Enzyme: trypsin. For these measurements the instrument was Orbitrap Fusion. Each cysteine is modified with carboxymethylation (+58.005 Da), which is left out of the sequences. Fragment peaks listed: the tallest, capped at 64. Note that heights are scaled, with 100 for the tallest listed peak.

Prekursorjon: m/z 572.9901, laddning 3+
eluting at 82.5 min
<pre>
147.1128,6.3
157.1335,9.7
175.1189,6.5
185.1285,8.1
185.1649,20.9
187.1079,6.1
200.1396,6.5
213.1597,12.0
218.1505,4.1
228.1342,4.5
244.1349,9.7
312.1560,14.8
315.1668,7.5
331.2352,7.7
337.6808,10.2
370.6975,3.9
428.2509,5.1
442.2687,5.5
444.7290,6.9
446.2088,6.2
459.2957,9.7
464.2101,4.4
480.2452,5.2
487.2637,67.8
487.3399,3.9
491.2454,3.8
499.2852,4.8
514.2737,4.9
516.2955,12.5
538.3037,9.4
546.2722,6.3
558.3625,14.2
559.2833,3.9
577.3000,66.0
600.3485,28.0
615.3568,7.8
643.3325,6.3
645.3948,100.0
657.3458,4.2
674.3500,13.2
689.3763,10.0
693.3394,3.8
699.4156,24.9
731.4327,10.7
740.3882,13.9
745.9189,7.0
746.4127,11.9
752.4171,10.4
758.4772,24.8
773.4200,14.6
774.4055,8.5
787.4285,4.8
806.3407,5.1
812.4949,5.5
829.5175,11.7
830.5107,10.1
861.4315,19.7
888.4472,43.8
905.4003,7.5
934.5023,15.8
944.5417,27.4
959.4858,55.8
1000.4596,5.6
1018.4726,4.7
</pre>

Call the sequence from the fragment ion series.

The precursor ion at m/z 572.9901 carries charge 3+, so its neutral mass is 1715.948 Da.

Reading from the C-terminal end, the y series starts at water plus a proton (19.018):
y1 147.1128: +128.0950 = K
y2 218.1505: +71.0377 = A
y3 331.2352: +113.0847 = L/I
y4 459.2957: +128.0605 = Q
y5 558.3625: +99.0668 = V
y6 645.3948: +87.0323 = S
y7 758.4772: +113.0824 = L/I
y8 829.5175: +71.0403 = A
y9 944.5417: +115.0242 = D
Interval from the last y ion to the full peptide (MH+): 772.41 = an unassigned stretch

b series, read from the N-terminus, starting from a proton (1.007):
b 464.2101: +463.2028 = an unassigned stretch
b 577.3000: +113.0899 = L/I
b 674.3500: +97.0500 = P
b 773.4200: +99.0700 = V
b 888.4472: +115.0272 = D
b 959.4858: +71.0386 = A

Sequence with mass gaps: <463.2028>LPVDALSVQLAK. Leu and Ile weigh the same, so both are written L.

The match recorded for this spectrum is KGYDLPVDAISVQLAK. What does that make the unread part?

Gap 463.2028 -> KGYD (463.207)
Calculated mass 1715.946 Da; observed 1715.948 Da.

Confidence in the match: firm
Marked peaks:
m/z 147.1128: y1
m/z 218.1505: y2
m/z 331.2352: y3
m/z 459.2957: y4
m/z 558.3625: y5
m/z 645.3948: y6
m/z 758.4772: y7
m/z 829.5175: y8
m/z 944.5417: y9
m/z 464.2101: b4
m/z 577.3000: b5
m/z 674.3500: b6
m/z 337.6808: b6(2+)
m/z 773.4200: b7
m/z 888.4472: b8
m/z 444.7290: b8(2+)
m/z 959.4858: b9
m/z 480.2452: b9(2+)
m/z 200.1396: y2-H2O
m/z 442.2687: y4-NH3
m/z 812.4949: y8-NH3
m/z 446.2088: b4-H2O
m/z 559.2833: b5-H2O
m/z 157.1335: AI-CO internal
m/z 185.1285: AI internal
m/z 187.1079: SV internal
m/z 228.1342: VQ internal
m/z 312.1560: PVD internal
m/z 315.1668: SVQ internal
m/z 428.2509: ISVQ internal